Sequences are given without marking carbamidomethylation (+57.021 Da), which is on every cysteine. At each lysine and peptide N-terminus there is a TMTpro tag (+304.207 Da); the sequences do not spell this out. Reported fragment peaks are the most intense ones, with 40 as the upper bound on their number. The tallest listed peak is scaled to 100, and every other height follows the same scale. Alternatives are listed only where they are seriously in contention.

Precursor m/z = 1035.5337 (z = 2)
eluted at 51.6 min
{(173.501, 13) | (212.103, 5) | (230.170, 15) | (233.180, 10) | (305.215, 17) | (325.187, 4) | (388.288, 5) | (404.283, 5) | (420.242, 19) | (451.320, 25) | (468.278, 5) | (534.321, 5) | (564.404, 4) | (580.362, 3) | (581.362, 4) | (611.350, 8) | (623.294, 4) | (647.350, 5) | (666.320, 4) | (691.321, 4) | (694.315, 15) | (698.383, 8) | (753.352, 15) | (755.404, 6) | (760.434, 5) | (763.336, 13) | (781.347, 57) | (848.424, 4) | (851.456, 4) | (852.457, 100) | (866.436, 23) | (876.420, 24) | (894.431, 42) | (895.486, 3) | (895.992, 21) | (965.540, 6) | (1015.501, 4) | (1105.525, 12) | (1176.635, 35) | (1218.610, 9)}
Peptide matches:
* DCNSIPNIPGSCK 99%
Chemical formula: C74[13C]14H146N20[15N]4O28S2 | Calculated monoisotopic mass: 2069.0531 Da | Explained intensity: 78% | Cleavages seen: 10 of 12 | Protein match: Ephrin type-B receptor 3 (Ephb3, A6JS76) | Taxon: Rattus norvegicus | Observed mass: 2069.053 Da | Residues the ladder does not order: C2-N3, P6-N7
Labelled peaks: {"y5": 852.457, "b4": 781.347, "b5": 894.431, "y8": 1176.635, "y1": 451.320, "b5-H2O": 876.420, "a5": 866.436, "b1": 420.242, "tag ion": 305.215, "a4": 753.352, "b3": 694.315, "b4-H2O": 763.336, "b7": 1105.525, "b8": 1218.610, "y2": 611.350, "y3": 698.383, "y6": 965.540, "y4": 755.404, "internal PN": 212.103, "a3": 666.320, "internal IPN": 325.187}

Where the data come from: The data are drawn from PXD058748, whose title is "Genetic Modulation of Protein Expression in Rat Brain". This one is from Rattus norvegicus. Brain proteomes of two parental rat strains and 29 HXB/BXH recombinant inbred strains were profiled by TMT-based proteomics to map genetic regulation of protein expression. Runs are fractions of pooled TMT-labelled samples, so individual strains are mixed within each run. Experimental condition: material: whole brain. The proteins had been digested by trypsin. The mass spectrometer used was Orbitrap Fusion, with HCD as the fragmentation method.